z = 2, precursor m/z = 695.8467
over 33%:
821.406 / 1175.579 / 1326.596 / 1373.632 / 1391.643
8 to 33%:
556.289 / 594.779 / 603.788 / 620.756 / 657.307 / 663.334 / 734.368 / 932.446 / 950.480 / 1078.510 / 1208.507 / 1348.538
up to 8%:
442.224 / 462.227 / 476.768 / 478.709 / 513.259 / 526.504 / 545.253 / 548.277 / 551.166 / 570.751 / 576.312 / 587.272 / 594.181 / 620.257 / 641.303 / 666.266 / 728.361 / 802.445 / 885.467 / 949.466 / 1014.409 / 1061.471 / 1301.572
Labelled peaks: b4 (442.224) | y5 (576.312) | y11-H2O 2+ (594.779) | y11 2+ (603.788) | y6 (663.334) | b7 (728.361) | y7 (734.368) | y8 (821.406) | y9-NH3 (932.446) | y9 (949.466) | y10-NH3 (1061.471) | y10 (1078.510)
Top hit: LAQEQSASSVNTR
Confidence in the match: confident, 99%
Mods: none
Chemical formula: C55H95N19O23
Precursor mass error: -4.3 ppm
Explained intensity: 28%
Backbone bonds with an ion: 7 of 12
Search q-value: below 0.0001
Protein: Exophilin-5 (EXPH5, Q8NEV8)
Protein positions: 219-231
Order taken from the database: L1-A2, S9-R13

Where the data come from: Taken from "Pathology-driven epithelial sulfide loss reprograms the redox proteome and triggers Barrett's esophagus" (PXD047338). Sample: Homo sapiens. Recorded for this sample: material: esophageal biopsy. Enzyme: trypsin. Data were collected on timsTOF Pro 2.